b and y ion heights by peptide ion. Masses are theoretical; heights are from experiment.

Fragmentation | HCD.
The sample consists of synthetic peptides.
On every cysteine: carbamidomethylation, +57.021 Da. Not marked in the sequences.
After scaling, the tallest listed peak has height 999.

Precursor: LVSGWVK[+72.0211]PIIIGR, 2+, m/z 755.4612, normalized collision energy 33
175.119 45 y1
213.160 162 b2
232.140 96 y2
300.192 72 b3
334.726 8 y6(2+)
345.224 89 y3
357.213 26 b4
434.784 49 y7(2+)
458.309 65 y4
484.319 16 y8(2+)
543.293 91 b5
571.393 28 y5
577.358 18 y9(2+)
642.361 34 b6
668.405 11 b12(2+)
668.445 999 y6
842.477 23 b7
868.561 699 y7
967.630 599 y8
1153.709 122 y9
1210.731 185 y10
1297.763 584 y11
1396.831 15 y12

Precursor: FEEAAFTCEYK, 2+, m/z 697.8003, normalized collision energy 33
147.113 290 y1
277.118 999 b2
310.176 344 y2
406.161 298 b3
424.186 20 y6(2+)
439.219 93 y3
477.198 82 b4
548.235 35 b5
599.249 368 y4
700.297 574 y5
847.365 669 y6
918.403 685 y7
989.440 569 y8
1118.482 707 y9
1247.525 108 y10

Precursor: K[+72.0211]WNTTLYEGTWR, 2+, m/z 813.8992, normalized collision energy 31
175.119 165 y1
361.198 82 y2
387.203 550 b2
462.246 62 y3
490.248 39 b7(2+)
501.246 249 b3
513.256 9 y8(2+)
519.267 354 y4
602.293 57 b4
648.310 292 y5
703.341 10 b5
811.373 481 y6
924.457 330 y7
979.488 3 b7
1025.505 447 y8
1108.531 61 b8
1126.553 550 y9
1240.596 999 y10
1426.675 116 y11

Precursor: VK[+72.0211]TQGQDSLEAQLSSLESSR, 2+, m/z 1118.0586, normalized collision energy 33
175.119 929 y1
262.151 147 y2
300.192 681 b2
349.183 444 y3
401.239 215 b3
478.226 186 y4
591.310 285 y5
678.342 372 y6
765.374 999 y7
829.405 164 b7
878.458 469 y8
879.449 256 b16(2+)
1006.516 633 y9
1077.553 959 y10
1206.596 780 y11
1319.680 190 y12
1406.712 483 y13
1521.739 395 y14
1706.819 418 y16
1935.925 296 y18

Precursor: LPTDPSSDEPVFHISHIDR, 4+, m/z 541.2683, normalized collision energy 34
175.119 999 y1
211.144 288 b2
403.230 118 y3
407.556 371 y10(3+)
427.219 421 b4
439.236 297 y7(2+)
512.770 530 y8(2+)
540.289 197 y4
562.304 298 y9(2+)
610.830 583 y10(2+)
627.321 769 y5
740.405 597 y6
813.362 473 b8
877.464 413 y7
942.405 156 b9
1024.532 242 y8

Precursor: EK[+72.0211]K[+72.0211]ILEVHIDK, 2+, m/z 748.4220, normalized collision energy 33
147.113 153 y1
262.140 175 y2
330.166 184 b2
375.224 129 y3
512.283 999 y4
530.282 166 b3
583.843 20 y9(2+)
611.351 201 y5
643.366 28 b4
683.901 27 y10(2+)
740.394 246 y6
756.450 24 b5
853.478 543 y7
966.562 490 y8
1121.620 19 b8
1166.678 411 y9

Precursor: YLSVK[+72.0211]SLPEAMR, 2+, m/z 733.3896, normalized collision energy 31
175.119 270 y1
277.155 363 b2
306.159 37 y2
358.692 10 y6(2+)
364.187 292 b3
377.197 107 y3
432.247 6 b7(2+)
463.255 35 b4
502.266 152 y8(2+)
506.239 20 y4
551.800 8 y9(2+)
603.292 954 y5
716.376 277 y6
750.403 10 b6
803.408 999 y7
1003.524 603 y8
1102.593 189 y9
1189.625 558 y10
1302.709 28 y11

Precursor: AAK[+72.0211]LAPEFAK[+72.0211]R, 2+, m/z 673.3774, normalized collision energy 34
143.081 32 b2
175.119 94 y1
343.198 671 b3
375.235 17 y2
410.222 26 y6(2+)
445.740 10 y7(2+)
446.272 25 y3
456.282 94 b4
527.319 35 b5
593.341 86 y4
722.383 26 y5
819.436 999 y6
890.473 623 y7
1003.557 429 y8
1203.673 29 y9

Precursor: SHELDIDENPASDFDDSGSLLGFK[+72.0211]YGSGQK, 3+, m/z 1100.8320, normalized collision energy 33
147.113 162 y1
225.098 281 b2
332.193 122 y3
354.141 254 b3
419.225 111 y4
467.225 129 b4
476.246 505 y5
582.252 281 b5
639.310 480 y6
695.336 179 b6
810.363 167 b7
839.426 303 y7
939.405 295 b8
986.494 144 y8
1043.516 999 y9
1053.448 471 b9
1156.600 387 y10
1221.538 134 b11
1413.737 93 y13
1500.769 115 y14

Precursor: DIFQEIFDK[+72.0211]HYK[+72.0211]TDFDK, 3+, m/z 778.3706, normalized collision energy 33
147.113 723 y1
229.118 999 b2
262.140 469 y2
376.187 227 b3
409.208 520 y3
524.235 488 y4
625.283 405 y5
663.322 688 y9(2+)
720.836 229 y10(2+)
794.370 780 y11(2+)
825.399 440 y6
850.912 466 y12(2+)
915.433 379 y13(2+)
988.462 619 y7
1052.997 221 y15(2+)
1125.521 504 y8
1440.664 289 y10
1587.733 210 y11

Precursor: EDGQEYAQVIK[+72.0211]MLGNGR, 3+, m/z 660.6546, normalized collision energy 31
175.119 97 y1
232.140 124 y2
245.077 42 b2
258.648 20 y5(2+)
324.168 11 y6(2+)
346.183 137 y3
403.205 999 y4
424.226 116 y7(2+)
430.157 84 b4
480.768 60 y8(2+)
516.289 854 y5
530.303 24 y9(2+)
559.199 106 b5
594.332 9 y10(2+)
629.850 19 y11(2+)
647.329 941 y6
667.317 23 b11(2+)
722.263 79 b6
793.300 102 b7
847.445 880 y7
874.912 5 b15(2+)
921.358 139 b8
960.530 419 y8
1020.427 132 b9
1059.598 116 y9
1133.511 117 b10
1187.656 53 y10
1258.694 3 y11
1333.627 9 b11
1678.858 2 y14

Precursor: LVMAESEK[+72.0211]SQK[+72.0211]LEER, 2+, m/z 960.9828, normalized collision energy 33
175.119 178 y1
213.160 414 b2
304.162 207 y2
344.200 163 b3
415.237 80 b4
433.204 167 y3
544.280 30 b5
546.288 183 y4
631.312 20 b6
746.404 179 y5
874.463 153 y6
961.495 999 y7
1161.611 406 y8
1290.654 203 y9
1377.686 620 y10
1506.728 326 y11
1577.765 251 y12
1708.806 193 y13

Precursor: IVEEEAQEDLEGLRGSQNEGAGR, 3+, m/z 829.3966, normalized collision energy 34
175.119 251 y1
213.160 370 b2
232.140 30 y2
342.202 103 b3
360.199 129 y4
600.288 33 b5
601.305 212 y12(2+)
665.827 76 y13(2+)
722.369 503 y14(2+)
779.882 250 y15(2+)
844.403 340 y16(2+)
875.397 71 y9
908.433 368 y17(2+)
943.951 592 y18(2+)
999.474 55 b18(2+)
1008.472 417 y19(2+)
1063.995 96 b19(2+)
1072.994 539 y20(2+)
1137.515 999 y21(2+)
1187.049 161 y22(2+)